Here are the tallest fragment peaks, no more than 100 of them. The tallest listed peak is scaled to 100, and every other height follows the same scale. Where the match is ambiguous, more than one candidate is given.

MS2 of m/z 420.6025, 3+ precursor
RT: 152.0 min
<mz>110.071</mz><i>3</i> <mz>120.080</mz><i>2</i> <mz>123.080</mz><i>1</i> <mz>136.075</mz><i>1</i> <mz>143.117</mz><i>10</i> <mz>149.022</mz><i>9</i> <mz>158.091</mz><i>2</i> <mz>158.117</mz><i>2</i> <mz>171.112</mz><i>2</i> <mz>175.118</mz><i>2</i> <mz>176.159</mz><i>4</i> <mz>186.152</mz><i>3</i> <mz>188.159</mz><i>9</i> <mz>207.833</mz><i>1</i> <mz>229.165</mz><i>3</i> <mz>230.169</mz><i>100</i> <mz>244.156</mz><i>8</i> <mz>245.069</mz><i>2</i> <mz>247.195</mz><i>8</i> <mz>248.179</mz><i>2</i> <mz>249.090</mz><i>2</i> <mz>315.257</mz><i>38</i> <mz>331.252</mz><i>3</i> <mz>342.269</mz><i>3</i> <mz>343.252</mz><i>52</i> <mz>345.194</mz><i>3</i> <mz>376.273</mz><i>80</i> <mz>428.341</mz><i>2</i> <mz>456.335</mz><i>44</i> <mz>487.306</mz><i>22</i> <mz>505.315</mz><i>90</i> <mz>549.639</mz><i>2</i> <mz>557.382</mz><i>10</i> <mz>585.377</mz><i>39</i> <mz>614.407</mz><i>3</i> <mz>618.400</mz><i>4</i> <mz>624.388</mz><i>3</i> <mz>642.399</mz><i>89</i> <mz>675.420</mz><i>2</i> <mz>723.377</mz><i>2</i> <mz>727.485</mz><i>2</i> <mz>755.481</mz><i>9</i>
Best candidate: [TMT6plex]-ILEGLEK[TMT6plex]
Confidence: 0.98
Modifications: a TMT 6/10/11-plex tag on the N-terminus and a TMT 6/10/11-plex tag on K7
Formula: C52[13C]8H104N10[15N]2O16
Precursor mass error: -3.6 ppm
Matched intensity: 90%
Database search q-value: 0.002
Observed mass: 1258.786 Da
What each peak is: internal GL-CO (143.117) | internal GL (171.112) | cleaved tag (230.169) | y2-H2O++ (244.156) | a1 (315.257) | b1 (343.252) | y1 (376.273) | a2 (428.341) | b2 (456.335) | y2-H2O (487.306) | y2 (505.315) | a3 (557.382) | b3 (585.377) | a4 (614.407) | y3 (618.400) | b4-H2O (624.388) | b4 (642.399) | y4 (675.420) | a5 (727.485) | b5 (755.481)

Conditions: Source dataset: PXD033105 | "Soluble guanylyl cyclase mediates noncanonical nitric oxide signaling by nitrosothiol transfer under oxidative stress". Species listed for the study: Mus musculus and Rattus norvegicus. The digestion used trypsin. What were the spectra measured on? Q Exactive HF.